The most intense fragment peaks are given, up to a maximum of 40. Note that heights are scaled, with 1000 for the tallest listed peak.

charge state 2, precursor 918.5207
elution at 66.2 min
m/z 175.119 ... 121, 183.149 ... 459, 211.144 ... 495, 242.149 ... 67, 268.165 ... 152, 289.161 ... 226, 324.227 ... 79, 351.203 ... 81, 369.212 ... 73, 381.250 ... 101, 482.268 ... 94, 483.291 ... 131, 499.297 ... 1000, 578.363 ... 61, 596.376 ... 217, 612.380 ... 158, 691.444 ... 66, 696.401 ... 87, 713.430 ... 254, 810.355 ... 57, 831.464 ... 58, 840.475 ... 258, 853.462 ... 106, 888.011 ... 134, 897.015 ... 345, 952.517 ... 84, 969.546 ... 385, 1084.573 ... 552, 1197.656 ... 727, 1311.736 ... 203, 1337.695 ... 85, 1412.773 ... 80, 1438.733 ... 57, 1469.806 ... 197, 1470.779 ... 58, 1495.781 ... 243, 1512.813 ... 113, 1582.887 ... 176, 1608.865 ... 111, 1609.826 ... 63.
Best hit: LPLGTR(cit)LDQQTLPLGGR
P(correct): 0.99
Chemical formula: C80H138N24O25
Explained intensity: 71%
Cleavages seen: 11 of 16
Source protein: RNA-binding protein 10 (RBM10, P98175)
Observed mass: 1835.027 Da
Labelled peaks: {"175.119": "y1", "289.161": "y3", "499.297": "y5", "612.380": "y6", "713.430": "y7", "969.546": "y9", "1084.573": "y10", "1197.656": "y11", "1512.813": "y14", "211.144": "b2", "324.227": "b3", "381.250": "b4", "831.464": "b16++", "482.268": "y5-NH3", "696.401": "y7-NH3", "952.517": "y9-NH3", "1495.781": "y14-NH3", "1608.865": "y15-NH3", "853.462": "y16-NH3++", "183.149": "a2", "268.165": "internal PLG", "369.212": "internal PLGT"}

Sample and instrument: Sample from Homo sapiens. Experimental condition: clinical group: histologically normal; time: adult; material: retina; extract: basic reversed-phase peptide fractionation; method: basic reversed-phase fractionation, LTQ Orbitrap Elite; fraction: 22. The digesting enzyme was trypsin. Fragmentation mode: HCD.